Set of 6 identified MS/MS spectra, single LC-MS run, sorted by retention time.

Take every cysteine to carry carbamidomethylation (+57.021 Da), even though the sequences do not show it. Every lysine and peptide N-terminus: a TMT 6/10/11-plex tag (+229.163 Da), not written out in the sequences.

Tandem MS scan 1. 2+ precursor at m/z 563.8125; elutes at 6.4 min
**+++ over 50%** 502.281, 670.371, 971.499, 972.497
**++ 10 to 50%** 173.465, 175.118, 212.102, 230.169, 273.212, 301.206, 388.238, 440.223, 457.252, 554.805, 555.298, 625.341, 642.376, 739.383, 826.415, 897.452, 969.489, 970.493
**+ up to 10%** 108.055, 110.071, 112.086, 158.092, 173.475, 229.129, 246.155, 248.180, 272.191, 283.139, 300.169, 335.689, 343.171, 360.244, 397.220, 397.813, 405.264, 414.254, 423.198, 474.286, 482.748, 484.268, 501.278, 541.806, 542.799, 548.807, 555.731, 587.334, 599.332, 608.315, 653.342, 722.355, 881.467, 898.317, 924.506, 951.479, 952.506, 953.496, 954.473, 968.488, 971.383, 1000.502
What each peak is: immonium R-NH3 = 112.086; y1-NH3 = 158.092; y1 = 175.118; NP internal = 212.102; y4++ = 229.129; cleaved tag = 230.169; y2 = 246.155; a1 = 273.212; NPA internal = 283.139; b1 = 301.206; y3-NH3 = 343.171; a2 = 360.244; b2 = 388.238; y4-NH3 = 440.223; y4 = 457.252; a3 = 474.286; b3-H2O = 484.268; b3 = 502.281; precursor-H2O++ = 554.805; precursor-NH3++ = 555.298; b4 = 599.332; y6-NH3 = 608.315; y6 = 625.341; a5 = 642.376; b5-NH3 = 653.342; b5 = 670.371; y7-NH3 = 722.355; y7 = 739.383; y8 = 826.415; b7 = 881.467; a8 = 924.506; b8 = 952.506
Candidate peptides:
#1 ASNPAPNAR 99%

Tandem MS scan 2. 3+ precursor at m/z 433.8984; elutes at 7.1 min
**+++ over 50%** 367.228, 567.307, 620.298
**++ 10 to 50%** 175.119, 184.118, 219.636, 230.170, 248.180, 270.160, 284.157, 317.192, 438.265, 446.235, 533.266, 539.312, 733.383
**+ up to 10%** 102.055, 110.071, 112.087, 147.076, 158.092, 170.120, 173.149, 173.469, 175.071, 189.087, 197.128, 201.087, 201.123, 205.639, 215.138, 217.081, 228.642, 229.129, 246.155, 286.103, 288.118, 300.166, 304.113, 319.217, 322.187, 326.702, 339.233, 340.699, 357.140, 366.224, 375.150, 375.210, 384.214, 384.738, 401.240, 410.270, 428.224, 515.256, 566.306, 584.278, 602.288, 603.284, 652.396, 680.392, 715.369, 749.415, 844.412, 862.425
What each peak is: immonium E = 102.055; immonium H = 110.071; immonium R-NH3 = 112.087; SS-CO internal = 147.076; y1-NH3 = 158.092; SS internal = 175.071; y1 = 175.119; b1++ = 184.118; SE-CO internal = 189.087; AE internal = 201.087; IS internal = 201.123; SE internal = 217.081; b2++ = 219.636; y2-NH3 = 229.129; cleaved tag = 230.170; y2 = 246.155; b3++ = 284.157; SSE-H2O internal = 286.103; SEA internal = 288.118; y3-NH3 = 300.166; SSE internal = 304.113; y3 = 317.192; a1 = 339.233; b4++ = 340.699; b1 = 367.228; SSEA internal = 375.150; b5-H2O++ = 375.210; b5++ = 384.214; a2 = 410.270; precursor-NH3+++ = 428.224; b2 = 438.265; y4 = 446.235; y5-H2O = 515.256; y5 = 533.266; a3 = 539.312; b3 = 567.307; y6-H2O = 602.288; y6 = 620.298; a4 = 652.396; b4 = 680.392; y7-H2O = 715.369; y7 = 733.383; b5-H2O = 749.415; y8-H2O = 844.412; y8 = 862.425
Candidate peptides:
#1 HAEISSEAAR 99%

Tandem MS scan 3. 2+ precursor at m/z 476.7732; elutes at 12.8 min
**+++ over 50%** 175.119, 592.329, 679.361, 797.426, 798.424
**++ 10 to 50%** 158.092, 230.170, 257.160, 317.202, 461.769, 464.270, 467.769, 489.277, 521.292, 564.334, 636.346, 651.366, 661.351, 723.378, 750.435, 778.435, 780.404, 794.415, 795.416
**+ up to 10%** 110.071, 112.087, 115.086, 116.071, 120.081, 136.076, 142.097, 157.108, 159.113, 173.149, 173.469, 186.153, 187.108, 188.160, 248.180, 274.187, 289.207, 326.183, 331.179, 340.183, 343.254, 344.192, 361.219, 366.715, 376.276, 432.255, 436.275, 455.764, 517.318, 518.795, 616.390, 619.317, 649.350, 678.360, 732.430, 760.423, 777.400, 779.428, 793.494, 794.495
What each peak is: immonium R-NH3 = 112.087; immonium F = 120.081; y1-H2O = 157.108; y1-NH3 = 158.092; SV-CO internal = 159.113; y1 = 175.119; SV internal = 187.108; cleaved tag = 230.170; y2-NH3 = 257.160; y2 = 274.187; a1 = 289.207; b1 = 317.202; y3-NH3 = 344.192; y3 = 361.219; y4 = 432.255; a2 = 436.275; b2 = 464.270; precursor-H2O++ = 467.769; y5 = 489.277; b3 = 521.292; a4 = 564.334; b4 = 592.329; y6-NH3 = 619.317; y6 = 636.346; a5 = 651.366; b5-H2O = 661.351; b5 = 679.361; a6 = 750.435; b6-H2O = 760.423; b6 = 778.435
Candidate peptides:
#1 SFGASVR 99%

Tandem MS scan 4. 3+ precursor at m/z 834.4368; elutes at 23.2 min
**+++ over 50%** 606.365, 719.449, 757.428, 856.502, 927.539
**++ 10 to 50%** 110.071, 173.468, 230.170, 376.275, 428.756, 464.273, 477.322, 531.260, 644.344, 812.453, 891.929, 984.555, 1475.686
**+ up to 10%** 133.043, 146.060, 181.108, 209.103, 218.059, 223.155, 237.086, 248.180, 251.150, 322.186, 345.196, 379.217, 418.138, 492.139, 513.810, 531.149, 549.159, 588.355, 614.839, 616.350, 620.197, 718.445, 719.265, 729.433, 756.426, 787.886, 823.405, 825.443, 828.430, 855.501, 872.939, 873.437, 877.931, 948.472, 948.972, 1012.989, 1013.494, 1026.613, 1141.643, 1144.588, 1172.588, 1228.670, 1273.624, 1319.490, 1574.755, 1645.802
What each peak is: immonium H = 110.071; immonium C(cam) = 133.043; AH-CO internal = 181.108; AH internal = 209.103; GC internal = 218.059; HL-CO internal = 223.155; cleaved tag = 230.170; HL internal = 251.150; AHL internal = 322.186; b1 = 345.196; y1 = 376.275; AGCE internal = 418.138; y5++ = 428.756; y6++ = 464.273; y2 = 477.322; CESD internal = 492.139; y7++ = 513.810; b3 = 531.260; y3-H2O = 588.355; y3 = 606.365; y9++ = 614.839; a4 = 616.350; b4 = 644.344; y4 = 719.449; a5 = 729.433; b5 = 757.428; y12++ = 787.886; y13++ = 823.405; precursor-H2O+++ = 828.430; b6 = 856.502; y14++ = 872.939; y14++ 13C = 873.437; b15++ = 891.929; b7 = 927.539; b16++ = 948.472; b16++ 13C = 948.972; b8 = 984.555; b17++ = 1012.989; b17++ 13C = 1013.494; y7 = 1026.613; y8 = 1141.643; b9 = 1144.588; y9 = 1228.670; b10 = 1273.624; b12 = 1475.686; b13 = 1574.755; b14 = 1645.802
Candidate peptides:
#1 DGEIIVAGCESDVAHLETK 99%

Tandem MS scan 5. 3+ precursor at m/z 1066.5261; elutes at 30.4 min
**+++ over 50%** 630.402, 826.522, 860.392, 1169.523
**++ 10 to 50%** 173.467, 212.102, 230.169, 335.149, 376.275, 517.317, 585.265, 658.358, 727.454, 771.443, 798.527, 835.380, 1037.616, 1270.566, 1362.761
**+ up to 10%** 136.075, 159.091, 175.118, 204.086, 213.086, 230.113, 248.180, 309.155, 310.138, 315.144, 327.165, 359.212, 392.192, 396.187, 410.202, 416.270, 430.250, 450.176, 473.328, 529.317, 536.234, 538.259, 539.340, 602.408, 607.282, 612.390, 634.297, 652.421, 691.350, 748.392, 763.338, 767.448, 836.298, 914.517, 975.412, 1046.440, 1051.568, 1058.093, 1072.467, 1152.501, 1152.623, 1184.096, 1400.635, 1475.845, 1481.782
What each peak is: immonium Y = 136.075; immonium W = 159.091; y1 = 175.118; PN internal = 212.102; PD internal = 213.086; TQ internal = 230.113; cleaved tag = 230.169; PNP internal = 309.155; PPD internal = 310.138; WQ internal = 315.144; PTQ internal = 327.165; y2 = 335.149; PNPT internal = 410.202; b2 = 416.270; y3 = 450.176; b3 = 517.317; PPDPE internal = 536.234; PNPTQ internal = 538.259; y10++ = 585.265; a4 = 602.408; b4-H2O = 612.390; b4 = 630.402; y5 = 634.297; b5 = 727.454; y6 = 763.338; a6 = 798.527; b6 = 826.522; y7 = 860.392; y8 = 975.412; b8 = 1037.616; y9 = 1072.467; y10-NH3 = 1152.501; y10 = 1169.523; y11 = 1270.566
Candidate peptides:
#1 SVTLPVPNPTQSYWQTPPDPELADCR 99%

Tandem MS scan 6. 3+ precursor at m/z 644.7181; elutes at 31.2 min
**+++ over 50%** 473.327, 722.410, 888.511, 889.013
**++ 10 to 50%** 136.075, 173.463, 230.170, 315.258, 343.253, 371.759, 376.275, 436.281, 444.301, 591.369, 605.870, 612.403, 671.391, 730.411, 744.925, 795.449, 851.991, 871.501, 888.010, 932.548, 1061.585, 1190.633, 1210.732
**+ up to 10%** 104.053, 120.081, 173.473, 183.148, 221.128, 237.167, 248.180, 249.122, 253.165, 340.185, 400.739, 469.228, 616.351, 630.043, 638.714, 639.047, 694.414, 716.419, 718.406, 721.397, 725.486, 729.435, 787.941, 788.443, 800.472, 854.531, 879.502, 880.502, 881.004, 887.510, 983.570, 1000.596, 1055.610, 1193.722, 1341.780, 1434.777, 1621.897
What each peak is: immonium M = 104.053; immonium F = 120.081; TF-CO internal = 221.128; cleaved tag = 230.170; y2++ = 237.167; TF internal = 249.122; a1 = 315.258; PLE internal = 340.185; b1 = 343.253; y4++ = 371.759; y1 = 376.275; y5++ = 436.281; b2 = 444.301; PLEE internal = 469.228; y2 = 473.327; b3 = 591.369; y8++ = 605.870; y3-NH3 = 612.403; precursor-H2O+++ = 638.714; precursor-NH3+++ = 639.047; y9++ = 671.391; a4 = 694.414; b4 = 722.410; y4-NH3 = 725.486; b10++ = 730.411; y10++ = 744.925; y11++ = 795.449; y5-NH3 = 854.531; b6 = 932.548; y6-NH3 = 983.570; y6 = 1000.596; b7 = 1061.585; b8 = 1190.633; y8 = 1210.732; y9 = 1341.780
Candidate peptides:
#1 LTFMPLEELRPK 99%

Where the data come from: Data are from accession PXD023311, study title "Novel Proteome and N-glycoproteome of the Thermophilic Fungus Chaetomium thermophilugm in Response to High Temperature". Sample organism: Thermochaetoides thermophila. The study asks how the thermophilic fungus Chaetomium thermophilum adapts to high temperature. Mycelia grown for 3 days at the minimum, optimum and maximum growth temperatures (30, 50 and 55 °C) were compared by TMT-labelled quantitative proteomics and HILIC-enriched N-glycoproteomics. Sample details: strain: CGMCC 3.17990; material: mycelium; medium: CCM medium; time: 3 days growth; temperature: 30, 50 and 55 °C mixed in one TMT set; fraction: 3. The digest was prepared with trypsin. Data were collected with HCD fragmentation on Q Exactive Plus.